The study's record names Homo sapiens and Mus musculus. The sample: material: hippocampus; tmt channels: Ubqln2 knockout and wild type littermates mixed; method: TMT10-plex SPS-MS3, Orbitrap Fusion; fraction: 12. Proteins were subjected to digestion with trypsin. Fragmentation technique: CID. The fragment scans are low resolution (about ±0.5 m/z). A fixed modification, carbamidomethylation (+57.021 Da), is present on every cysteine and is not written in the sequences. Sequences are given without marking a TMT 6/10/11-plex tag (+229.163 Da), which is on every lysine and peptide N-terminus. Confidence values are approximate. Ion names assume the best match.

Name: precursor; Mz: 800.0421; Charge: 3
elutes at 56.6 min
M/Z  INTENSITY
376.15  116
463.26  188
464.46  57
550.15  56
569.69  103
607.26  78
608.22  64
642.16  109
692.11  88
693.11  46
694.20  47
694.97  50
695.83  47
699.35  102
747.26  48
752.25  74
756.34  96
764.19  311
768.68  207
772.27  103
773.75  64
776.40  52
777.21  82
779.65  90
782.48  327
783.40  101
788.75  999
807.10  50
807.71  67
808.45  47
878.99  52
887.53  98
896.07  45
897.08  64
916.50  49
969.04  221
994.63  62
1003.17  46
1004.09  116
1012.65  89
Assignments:
376.15	y1+
463.26	y2+
550.15	y3+
607.26	y4+
694.20	y5+
887.53	b15-H2O++
464.46	y2+ M+1
Possible identities: {"DSFIDSSSSSSNCTSGSSK": 0.90}
Modified residues: only the fixed ones | Monoisotopic mass: 2397.1008 Da | Precursor mass error: +1.5 ppm | Explained intensity: 14% | Cleavages seen: 5 of 18 | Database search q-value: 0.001 | Taxon: Mus musculus | Measured neutral mass: 2397.104 Da | Order not fixed by the main ion series: D1-T14